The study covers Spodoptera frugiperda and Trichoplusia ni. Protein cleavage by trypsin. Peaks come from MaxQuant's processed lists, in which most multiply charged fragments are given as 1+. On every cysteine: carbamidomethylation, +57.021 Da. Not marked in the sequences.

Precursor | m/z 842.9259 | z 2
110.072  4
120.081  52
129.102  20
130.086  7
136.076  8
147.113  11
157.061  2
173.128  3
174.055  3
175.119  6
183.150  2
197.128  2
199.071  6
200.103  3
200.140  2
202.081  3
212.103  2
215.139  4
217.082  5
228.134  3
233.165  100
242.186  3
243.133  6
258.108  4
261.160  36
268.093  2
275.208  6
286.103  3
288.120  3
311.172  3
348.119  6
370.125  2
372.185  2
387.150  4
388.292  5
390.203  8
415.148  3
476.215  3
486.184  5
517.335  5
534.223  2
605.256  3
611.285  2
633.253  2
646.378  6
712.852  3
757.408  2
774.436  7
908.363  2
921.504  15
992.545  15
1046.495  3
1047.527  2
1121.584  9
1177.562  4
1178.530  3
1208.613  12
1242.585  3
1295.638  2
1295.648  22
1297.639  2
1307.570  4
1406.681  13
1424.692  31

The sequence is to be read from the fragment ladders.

Precursor record: m/z 842.9259 | charge 2+ | neutral mass 1683.837 Da.

y ions: C-terminus first, starting mass water plus a proton (19.018):
y1 147.113: +128.095 = K
y2 275.208: +128.095 = K
y3 388.292: +113.084 = L/I
y4 517.335: +129.043 = E
y5 646.378: +129.043 = E
y6 774.436: +128.058 = Q
y7 921.504: +147.068 = F
y8 992.545: +71.041 = A
y9 1121.584: +129.039 = E
y10 1208.613: +87.029 = S
y11 1295.648: +87.035 = S
y12 1424.692: +129.044 = E
Between the last y ion and the whole peptide (MH+): 260.15 = a gap that could be F + L/I

In the b series, reading runs from the N-terminus and begins at a proton (1.007):
b2 261.160: +260.153 = a gap that could be F + L/I
b3 390.203: +129.043 = E

From these steps alone: <gap 260.153>ESSEAFQEELKK. L is written for L/I.

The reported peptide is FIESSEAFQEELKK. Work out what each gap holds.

Gap 260.153 -> FI (260.152)
The whole peptide comes to 1683.836 Da, against 1683.837 measured.

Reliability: 0.99
Labelled peaks: y1 = 147.113, y2 = 275.208, y3 = 388.292, y4 = 517.335, y5 = 646.378, y6 = 774.436, y7 = 921.504, y8 = 992.545, y9 = 1121.584, y10 = 1208.613, y11 = 1295.648, y12 = 1424.692, y12++ = 712.852, b2 = 261.160, b3 = 390.203, y1-H2O = 129.102, y1-NH3 = 130.086, y6-NH3 = 757.408, y12-H2O = 1406.681, a2 = 233.165, internal ES-H2O = 199.071, internal IE-CO = 215.139, internal ES = 217.082, internal LK = 242.186, internal IE = 243.133, internal QE = 258.108, internal SEA = 288.120, internal QEE = 387.150, internal EAFQ = 476.215, internal FQEE = 534.223, Imm-F = 120.081